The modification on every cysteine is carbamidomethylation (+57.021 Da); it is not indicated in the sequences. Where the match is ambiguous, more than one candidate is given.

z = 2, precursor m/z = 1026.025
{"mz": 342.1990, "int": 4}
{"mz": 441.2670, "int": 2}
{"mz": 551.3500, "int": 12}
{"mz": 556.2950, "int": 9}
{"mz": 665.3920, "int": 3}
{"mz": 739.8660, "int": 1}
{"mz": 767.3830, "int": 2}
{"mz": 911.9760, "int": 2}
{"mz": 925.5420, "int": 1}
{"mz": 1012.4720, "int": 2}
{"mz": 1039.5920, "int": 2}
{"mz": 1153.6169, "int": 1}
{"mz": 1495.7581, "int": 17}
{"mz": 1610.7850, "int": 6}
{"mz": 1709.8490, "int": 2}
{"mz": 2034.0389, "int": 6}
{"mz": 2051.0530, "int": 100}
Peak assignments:
y5: 551.35
y6 +N: 665.39
y8 +FI: 925.54
y10 +GG: 1039.59
y11 +N: 1153.62
y14 +PNM: 1495.76
y15 +D: 1610.79
y16 +V: 1709.85
y17++ +L: 911.98
b3 +LDL: 342.20
b4 +V: 441.27
b5 +D: 556.30
b7 +PN: 767.38
b9 +MN: 1012.47
y14-NH3++: 739.87
parent: 2051.05
Shortlist:
1. LDLVDPNMNGGFINPPPIK (prob. 0.99)
Modified residues: none
Chemical formula: C93H147N23O27S
Calculated mass: 2050.0557 Da
Bond coverage: 10 of 18
Protein's organism: Periconia digitata
Observed mass: 2050.035 Da

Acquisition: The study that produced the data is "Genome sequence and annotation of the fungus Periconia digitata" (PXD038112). The sample derives from Periconia digitata. Sample conditions: strain: Y3 (CNCM I-4278); material: mycelium. Proteolysis was carried out with trypsin. Measurements were performed with timsTOF Pro as the instrument.